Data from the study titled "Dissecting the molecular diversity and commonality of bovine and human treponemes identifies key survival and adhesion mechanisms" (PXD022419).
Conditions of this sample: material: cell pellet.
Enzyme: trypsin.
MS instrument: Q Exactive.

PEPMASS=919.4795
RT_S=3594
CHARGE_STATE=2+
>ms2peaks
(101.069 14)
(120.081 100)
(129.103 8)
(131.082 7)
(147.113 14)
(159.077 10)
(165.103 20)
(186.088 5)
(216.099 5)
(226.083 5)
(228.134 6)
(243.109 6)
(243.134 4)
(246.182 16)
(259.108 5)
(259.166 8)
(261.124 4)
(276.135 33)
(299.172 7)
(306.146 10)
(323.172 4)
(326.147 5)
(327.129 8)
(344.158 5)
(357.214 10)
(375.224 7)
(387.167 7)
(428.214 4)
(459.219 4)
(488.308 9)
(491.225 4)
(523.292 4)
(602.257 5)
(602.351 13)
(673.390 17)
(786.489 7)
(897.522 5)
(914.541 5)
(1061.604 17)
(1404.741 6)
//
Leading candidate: SAFQNTQFQLANLEVK, 0.99
Molecular formula: C82H128N22O26
Precursor mass error: +4.0 ppm
Share of listed intensity explained: 77%
Cleavages seen: 11 of 15
Source protein: Cyclohex-1-ene-1-carbonyl-CoA dehydrogenase (bcd, A0A0B7GY05)
Residues: 278-293
Termini: one end was not made by the enzyme
Order not shown by the fragments: S1-A2, N5-Q7, Q9-L10
Explained peaks: 120.081 (Imm-F), 129.103 (y1-H2O), 131.082 (a2), 147.113 (y1), 159.077 (b2), 186.088 (int(AN)), 216.099 (int(NT)), 228.134 (int(NL)), 243.109 (int(QN)), 243.134 (int(LE)), 246.182 (y2), 276.135 (int(FQ)), 299.172 (int(LAN)), 306.146 (b3), 326.147 (int(QNT-H2O)), 344.158 (int(QNT)), 357.214 (y3-H2O), 375.224 (y3), 428.214 (int(ANLE)), 488.308 (y4), 491.225 (int(FQNT)), 602.351 (y5), 673.390 (y6), 914.541 (y8), 1061.604 (y9), 1404.741 (y12)